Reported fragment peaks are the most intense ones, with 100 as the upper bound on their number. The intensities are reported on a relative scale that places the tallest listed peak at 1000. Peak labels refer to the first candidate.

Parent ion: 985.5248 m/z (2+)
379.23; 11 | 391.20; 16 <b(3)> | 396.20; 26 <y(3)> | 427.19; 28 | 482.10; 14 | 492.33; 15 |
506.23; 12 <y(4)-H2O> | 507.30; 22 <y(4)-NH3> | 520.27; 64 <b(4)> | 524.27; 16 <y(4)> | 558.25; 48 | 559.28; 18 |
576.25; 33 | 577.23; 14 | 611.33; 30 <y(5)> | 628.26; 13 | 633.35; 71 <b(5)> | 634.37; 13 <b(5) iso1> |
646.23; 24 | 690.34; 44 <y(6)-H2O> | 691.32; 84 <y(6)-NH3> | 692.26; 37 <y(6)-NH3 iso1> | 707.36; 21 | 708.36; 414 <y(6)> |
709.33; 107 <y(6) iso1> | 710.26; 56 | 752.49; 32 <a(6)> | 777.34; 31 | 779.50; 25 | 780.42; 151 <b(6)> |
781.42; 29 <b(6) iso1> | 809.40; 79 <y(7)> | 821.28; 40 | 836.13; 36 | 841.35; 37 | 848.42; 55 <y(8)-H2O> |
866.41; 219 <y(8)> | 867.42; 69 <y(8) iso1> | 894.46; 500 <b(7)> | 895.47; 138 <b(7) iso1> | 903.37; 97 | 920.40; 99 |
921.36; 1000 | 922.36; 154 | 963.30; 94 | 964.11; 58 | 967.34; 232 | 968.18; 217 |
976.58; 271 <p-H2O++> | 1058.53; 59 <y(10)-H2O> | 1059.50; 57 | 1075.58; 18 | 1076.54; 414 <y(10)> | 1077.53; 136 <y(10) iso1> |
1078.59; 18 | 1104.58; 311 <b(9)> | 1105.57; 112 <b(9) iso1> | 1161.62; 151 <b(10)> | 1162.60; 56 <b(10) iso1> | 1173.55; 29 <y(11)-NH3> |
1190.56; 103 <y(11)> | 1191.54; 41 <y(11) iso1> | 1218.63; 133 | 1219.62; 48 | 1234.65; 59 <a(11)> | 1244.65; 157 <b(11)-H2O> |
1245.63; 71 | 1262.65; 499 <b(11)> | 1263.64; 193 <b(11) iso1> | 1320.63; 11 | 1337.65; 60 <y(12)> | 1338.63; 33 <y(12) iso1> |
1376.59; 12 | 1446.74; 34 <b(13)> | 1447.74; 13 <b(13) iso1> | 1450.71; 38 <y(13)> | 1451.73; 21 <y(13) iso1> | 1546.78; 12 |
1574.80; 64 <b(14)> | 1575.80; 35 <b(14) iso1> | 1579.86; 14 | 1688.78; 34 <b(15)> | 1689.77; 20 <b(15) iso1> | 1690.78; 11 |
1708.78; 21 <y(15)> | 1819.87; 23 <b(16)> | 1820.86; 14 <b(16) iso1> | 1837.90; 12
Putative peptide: VR(+6.02)EEIFNPLGTPSQNMK(+4.03)
Match confidence: 99%
Mods: a heavy SILAC label on R2 and a SILAC label on K17; Calculated mass: 1969.0336 Da; Precursor mass error: +0.7 ppm; Share of listed intensity explained: 65%; Species: Homo sapiens

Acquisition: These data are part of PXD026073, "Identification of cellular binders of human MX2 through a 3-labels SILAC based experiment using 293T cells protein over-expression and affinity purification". The origin of the sample is Homo sapiens. Conditions of this sample: strain: 293T; material: cell lysate; extract: streptavidin affinity purification. Digestion enzyme: trypsin. Spectra from LTQ Orbitrap Velos. Low-resolution MS/MS; allow 0.5 m/z on fragment masses.